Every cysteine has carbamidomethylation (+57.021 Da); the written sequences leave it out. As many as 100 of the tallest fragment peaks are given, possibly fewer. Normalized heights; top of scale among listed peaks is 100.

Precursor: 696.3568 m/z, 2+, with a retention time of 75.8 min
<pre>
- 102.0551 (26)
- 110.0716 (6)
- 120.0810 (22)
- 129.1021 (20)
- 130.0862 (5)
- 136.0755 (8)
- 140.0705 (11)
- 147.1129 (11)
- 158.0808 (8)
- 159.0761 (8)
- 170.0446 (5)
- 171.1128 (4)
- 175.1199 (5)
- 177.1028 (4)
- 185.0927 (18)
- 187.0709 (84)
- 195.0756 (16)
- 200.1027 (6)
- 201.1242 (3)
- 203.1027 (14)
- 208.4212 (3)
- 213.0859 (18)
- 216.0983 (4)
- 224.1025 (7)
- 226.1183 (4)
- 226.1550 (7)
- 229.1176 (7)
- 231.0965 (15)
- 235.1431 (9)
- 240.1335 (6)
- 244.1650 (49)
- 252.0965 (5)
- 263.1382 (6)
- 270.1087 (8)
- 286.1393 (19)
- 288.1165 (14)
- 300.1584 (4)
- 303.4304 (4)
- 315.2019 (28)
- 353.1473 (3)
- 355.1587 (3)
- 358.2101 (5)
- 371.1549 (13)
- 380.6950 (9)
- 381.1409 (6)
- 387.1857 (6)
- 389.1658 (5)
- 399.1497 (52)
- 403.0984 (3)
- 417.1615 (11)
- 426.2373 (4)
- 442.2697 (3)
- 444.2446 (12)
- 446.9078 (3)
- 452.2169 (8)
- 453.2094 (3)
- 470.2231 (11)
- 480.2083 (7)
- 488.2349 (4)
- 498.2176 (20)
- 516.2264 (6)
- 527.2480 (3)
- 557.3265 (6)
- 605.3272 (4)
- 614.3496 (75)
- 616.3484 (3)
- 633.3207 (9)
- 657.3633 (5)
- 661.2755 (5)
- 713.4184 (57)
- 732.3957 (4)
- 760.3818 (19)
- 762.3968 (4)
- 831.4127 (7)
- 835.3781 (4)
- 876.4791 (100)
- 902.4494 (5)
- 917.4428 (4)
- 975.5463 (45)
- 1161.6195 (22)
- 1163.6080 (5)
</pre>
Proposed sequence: ETGEVYVGLEAPK
Est. probability: 0.99
Mods: none | Mass error: +0.7 ppm | Backbone bonds with an ion: 11 of 12 | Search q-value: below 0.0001 | Organism: Bacillus atrophaeus | Residues the ladder does not order: E1-T2
Ion assignments: 102.0551 a1+, 129.1021 y1-H2O+, 130.0862 y1-NH3+, 136.0755 imm Y, 147.1129 y1+, 159.0761 internal-TG, 171.1128 internal-GL, 187.0709 internal-GE, 201.1242 internal-EV-CO, 203.1027 a2+, 213.0859 b2-H2O+, 226.1550 y2-H2O+, 229.1176 internal-EV, 231.0965 b2+, 235.1431 internal-VY-CO, 244.1650 y2+, 263.1382 internal-VY, 270.1087 b3-H2O+, 286.1393 internal-GEV, 288.1165 b3+, 315.2019 y3+, 387.1857 internal-TGEV, 389.1658 a4+, 399.1497 b4-H2O+, 417.1615 b4+, 426.2373 y4-H2O+, 444.2446 y4+, 488.2349 a5+, 498.2176 b5-H2O+, 516.2264 b5+, 557.3265 y5+, 614.3496 y6+, 661.2755 b6-H2O+, 713.4184 y7+, 835.3781 b8+, 876.4791 y8+, 975.5463 y9+, 1161.6195 y11+

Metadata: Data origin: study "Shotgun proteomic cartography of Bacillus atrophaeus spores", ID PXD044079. Biological source: Bacillus atrophaeus ATCC 9372. Conditions of this sample: strain: ATCC 9372; material: spores; extract: SDS-PAGE single band, trypsin digest. The protease used was trypsin. For these measurements the instrument was Q Exactive HF.